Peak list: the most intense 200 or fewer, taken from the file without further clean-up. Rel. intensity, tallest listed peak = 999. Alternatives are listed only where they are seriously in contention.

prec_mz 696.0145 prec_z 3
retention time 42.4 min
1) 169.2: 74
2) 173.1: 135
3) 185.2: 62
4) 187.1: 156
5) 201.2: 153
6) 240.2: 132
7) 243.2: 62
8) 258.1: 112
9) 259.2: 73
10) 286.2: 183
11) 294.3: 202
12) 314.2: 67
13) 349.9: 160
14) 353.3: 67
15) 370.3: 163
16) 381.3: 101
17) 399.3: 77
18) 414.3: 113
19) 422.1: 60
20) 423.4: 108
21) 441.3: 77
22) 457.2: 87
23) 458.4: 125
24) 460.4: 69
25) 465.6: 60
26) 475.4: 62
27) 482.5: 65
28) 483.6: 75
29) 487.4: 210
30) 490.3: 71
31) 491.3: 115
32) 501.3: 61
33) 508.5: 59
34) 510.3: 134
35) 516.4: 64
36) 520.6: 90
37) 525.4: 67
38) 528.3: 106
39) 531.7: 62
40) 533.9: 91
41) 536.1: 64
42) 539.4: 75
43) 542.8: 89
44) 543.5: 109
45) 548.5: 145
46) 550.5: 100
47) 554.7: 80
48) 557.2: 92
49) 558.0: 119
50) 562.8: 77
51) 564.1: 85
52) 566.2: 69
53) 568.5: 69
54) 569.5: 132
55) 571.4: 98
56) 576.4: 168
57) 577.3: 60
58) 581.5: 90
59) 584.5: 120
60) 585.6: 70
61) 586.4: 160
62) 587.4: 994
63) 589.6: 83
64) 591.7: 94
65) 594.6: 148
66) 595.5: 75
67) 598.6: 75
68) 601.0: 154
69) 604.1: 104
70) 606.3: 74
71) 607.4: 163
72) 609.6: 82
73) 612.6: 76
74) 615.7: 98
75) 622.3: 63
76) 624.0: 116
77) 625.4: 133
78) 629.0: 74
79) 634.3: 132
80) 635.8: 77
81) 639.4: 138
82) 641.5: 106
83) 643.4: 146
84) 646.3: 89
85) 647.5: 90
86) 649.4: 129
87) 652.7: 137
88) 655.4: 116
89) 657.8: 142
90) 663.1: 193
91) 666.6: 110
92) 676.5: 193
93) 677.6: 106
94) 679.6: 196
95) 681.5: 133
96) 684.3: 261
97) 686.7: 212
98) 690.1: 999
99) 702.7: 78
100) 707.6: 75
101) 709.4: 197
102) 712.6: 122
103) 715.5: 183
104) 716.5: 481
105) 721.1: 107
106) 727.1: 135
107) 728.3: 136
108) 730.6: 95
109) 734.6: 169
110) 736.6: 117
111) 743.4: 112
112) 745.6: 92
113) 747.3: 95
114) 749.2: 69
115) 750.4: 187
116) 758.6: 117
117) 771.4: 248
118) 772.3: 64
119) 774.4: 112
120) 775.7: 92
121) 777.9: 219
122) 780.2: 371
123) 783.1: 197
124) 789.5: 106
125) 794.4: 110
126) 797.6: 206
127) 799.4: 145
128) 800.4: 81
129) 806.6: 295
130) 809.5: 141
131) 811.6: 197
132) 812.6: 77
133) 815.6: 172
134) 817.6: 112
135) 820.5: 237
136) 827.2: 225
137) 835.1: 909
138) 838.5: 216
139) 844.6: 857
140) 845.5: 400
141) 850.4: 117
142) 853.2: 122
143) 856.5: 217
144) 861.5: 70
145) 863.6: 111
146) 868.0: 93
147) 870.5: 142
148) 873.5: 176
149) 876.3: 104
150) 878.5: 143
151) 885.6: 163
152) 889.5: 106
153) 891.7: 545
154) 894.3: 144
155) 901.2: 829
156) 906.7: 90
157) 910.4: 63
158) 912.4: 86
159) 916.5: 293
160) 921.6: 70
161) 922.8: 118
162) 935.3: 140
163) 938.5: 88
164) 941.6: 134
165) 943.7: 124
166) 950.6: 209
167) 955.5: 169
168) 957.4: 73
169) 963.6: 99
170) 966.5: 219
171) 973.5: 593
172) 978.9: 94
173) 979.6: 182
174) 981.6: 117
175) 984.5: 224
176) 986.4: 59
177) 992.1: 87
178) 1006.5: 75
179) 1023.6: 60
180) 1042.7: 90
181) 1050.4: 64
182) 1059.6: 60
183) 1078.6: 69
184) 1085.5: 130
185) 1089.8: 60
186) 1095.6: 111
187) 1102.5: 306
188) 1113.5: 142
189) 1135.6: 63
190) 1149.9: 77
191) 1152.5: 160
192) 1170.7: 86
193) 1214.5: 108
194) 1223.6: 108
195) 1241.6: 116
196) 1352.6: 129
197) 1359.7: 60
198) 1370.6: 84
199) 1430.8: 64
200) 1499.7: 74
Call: EGVLEKAEQEGAEEPSGKAK [0.99]
Elemental formula: C87H144N24O35
Monoisotopic mass: 2085.0226 Da
Explained intensity: 32%
Cleavages seen: 15 of 19
Protein match: Microtubule-associated protein 1A isoform X1 (MAP1A, A0ABM5EWX5)
Residues: 889-908
Protein's organism: Pogona vitticeps
Order taken from the database: E1-G2, S16-K18, A19-K20
Fragment matches: b_2-H2O = 169.2, b_2 = 187.1, y_2-NH3 = 201.2, b_3 = 286.2, b_4-H2O = 381.3, b_4 = 399.3, y_10 2+ = 487.4, y_5 = 490.3, b_5-H2O = 510.3, b_5 = 528.3, y_6 = 587.4, precursor-H2O 3+ = 690.1, b_7-H2O = 709.4, y_7 = 716.5, b_14 2+ = 750.4, y_15 2+ = 780.2, b_8-H2O = 838.5, y_16 2+ = 844.6, y_8 = 845.5, b_8 = 856.5, y_17 2+ = 901.2, y_9 = 916.5, b_18 2+ = 935.3, y_18 2+ = 950.6, b_9-H2O = 966.5, y_10 = 973.5, b_9 = 984.5, y_11 = 1102.5, b_10 = 1113.5, b_12 = 1241.6, y_13 = 1359.7, b_13 = 1370.6, y_14 = 1430.8, b_14 = 1499.7

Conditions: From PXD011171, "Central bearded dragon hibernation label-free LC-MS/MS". Origin (species): Pogona vitticeps. Proteins were digested with trypsin. Acquisition was done on Orbitrap Fusion Lumos. The fragment scans are low resolution (about ±0.5 m/z).